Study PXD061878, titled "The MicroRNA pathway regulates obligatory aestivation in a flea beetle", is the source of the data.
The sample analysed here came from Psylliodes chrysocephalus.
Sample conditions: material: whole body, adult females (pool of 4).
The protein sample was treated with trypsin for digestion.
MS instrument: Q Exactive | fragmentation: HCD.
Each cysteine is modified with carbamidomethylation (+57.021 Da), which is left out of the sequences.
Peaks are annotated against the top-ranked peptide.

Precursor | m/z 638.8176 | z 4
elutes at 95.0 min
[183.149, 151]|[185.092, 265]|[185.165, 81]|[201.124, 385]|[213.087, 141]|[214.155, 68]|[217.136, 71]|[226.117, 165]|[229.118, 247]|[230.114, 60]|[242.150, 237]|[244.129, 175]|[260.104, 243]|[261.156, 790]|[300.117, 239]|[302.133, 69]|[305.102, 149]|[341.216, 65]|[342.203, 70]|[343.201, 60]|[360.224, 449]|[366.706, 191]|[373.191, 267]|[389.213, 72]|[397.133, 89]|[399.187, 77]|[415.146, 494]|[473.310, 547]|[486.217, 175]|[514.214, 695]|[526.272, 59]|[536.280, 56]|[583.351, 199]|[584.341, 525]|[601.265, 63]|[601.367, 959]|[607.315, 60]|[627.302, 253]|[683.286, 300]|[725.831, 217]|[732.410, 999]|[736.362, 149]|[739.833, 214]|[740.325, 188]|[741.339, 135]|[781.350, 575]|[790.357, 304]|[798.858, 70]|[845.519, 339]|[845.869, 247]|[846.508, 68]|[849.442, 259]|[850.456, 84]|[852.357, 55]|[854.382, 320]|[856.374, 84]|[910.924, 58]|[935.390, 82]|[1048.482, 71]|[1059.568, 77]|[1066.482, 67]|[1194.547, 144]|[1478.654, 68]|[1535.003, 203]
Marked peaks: 261.16 y2 +NK, 360.22 y3 +V, 473.31 y4 +L, 601.37 y5 +Q, 732.41 y6 +M, 366.71 y6^2+, 213.09 b2 +DP, 300.12 b3 +S, 415.15 b4 +D, 514.21 b5 +V, 627.30 b6 +L, 741.34 b7 +N, 856.37 b8 +D, 683.29 b12^2+, 1478.65 b13 +L, 739.83 b13^2+, 790.36 b14^2+ +T, 854.38 b15^2+ +Q, 910.92 b16^2+ +L, 244.13 y2-NH3, 343.20 y3-NH3, 584.34 y5-NH3, 397.13 b4-H2O, 781.35 b14-H2O^2+, 845.87 b15-NH3^2+, 185.09 a2, 486.22 a5, 201.12 int(DL-CO), 214.16 int(QL-CO), 229.12 int(DL), 230.11 int(TQ), 242.15 int(QL), 260.10 int(MQ), 302.13 int(SDV), 341.22 int(QLV), 373.19 int(QLM), 399.19 int(PSDV)
Candidate: DPSDVLNDWAHDLTQLMQLVNK (0.99)
Calculated monoisotopic mass: 2551.2377 Da
Precursor error: +1.4 ppm
Explained intensity: 77%
Bonds covered: 16 of 21
Taxon: Psylliodes chrysocephalus
Order taken from the database: D1-P2, W9-D12, N21-K22